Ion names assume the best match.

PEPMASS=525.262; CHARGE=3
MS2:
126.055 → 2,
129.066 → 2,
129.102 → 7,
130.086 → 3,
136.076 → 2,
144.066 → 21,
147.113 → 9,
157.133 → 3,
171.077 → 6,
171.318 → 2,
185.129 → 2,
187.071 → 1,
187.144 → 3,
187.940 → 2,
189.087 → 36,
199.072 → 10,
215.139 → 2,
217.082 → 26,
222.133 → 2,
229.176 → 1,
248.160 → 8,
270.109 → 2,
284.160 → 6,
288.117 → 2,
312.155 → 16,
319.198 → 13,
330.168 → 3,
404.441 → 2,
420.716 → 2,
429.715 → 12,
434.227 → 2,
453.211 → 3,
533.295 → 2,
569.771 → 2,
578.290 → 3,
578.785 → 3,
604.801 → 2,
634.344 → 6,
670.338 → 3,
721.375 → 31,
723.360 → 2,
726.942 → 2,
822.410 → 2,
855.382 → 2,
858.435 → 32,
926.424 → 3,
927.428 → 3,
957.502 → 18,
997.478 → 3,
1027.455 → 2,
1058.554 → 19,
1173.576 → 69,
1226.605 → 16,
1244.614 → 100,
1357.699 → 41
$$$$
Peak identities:
147.113 → y1 +K
248.160 → y2 +T
319.198 → y3 +A
434.227 → y4 +D
533.295 → y5 +V
634.344 → y6 +T
721.375 → y7 +S
858.435 → y8 +H
429.715 → y8^2
957.502 → y9 +V
1058.554 → y10 +T
1173.576 → y11 +N[Deamidated]
1244.614 → y12 +A
1357.699 → y13 +L
217.082 → b2 +DT
330.168 → b3 +L
129.102 → y1-H2O
130.086 → y1-NH3
420.716 → y8-H2O^2
578.290 → y11-H2O^2
578.785 → y11-NH3^2
1226.605 → y12-H2O
199.072 → b2-H2O
312.155 → b3-H2O
189.087 → a2
157.133 → internal LA-CO
185.129 → internal LA
187.071 → internal AN[Deamidated]
187.144 → internal TL-CO
215.139 → internal TL
270.109 → internal AN[Deamidated]T-H2O
288.117 → internal AN[Deamidated]T
453.211 → internal N[Deamidated]TVH
Putative peptide: DTLAN[Deamidated]TVHSTVDATK
Reliability: very strong, 98%
Alternatives: n/a
PTMs: deamidation on N5 | Calculated monoisotopic mass: 1572.7631 Da | Share of listed intensity explained: 88% | Precursor neutral mass: 1572.764 Da | Stretches of unproven order: D1-T2

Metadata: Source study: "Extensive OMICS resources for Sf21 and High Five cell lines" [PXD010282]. Species listed for the study: Spodoptera frugiperda and Trichoplusia ni. Experimental condition: strain: High Five; material: cells; extract: tryptic peptides, high pH reversed-phase prefractionated; method: MaxQuant Andromeda peak list, HCD FTMS. Digested with trypsin. Multiply charged fragments may be listed at their singly charged m/z, since the data were charge-deconvoluted.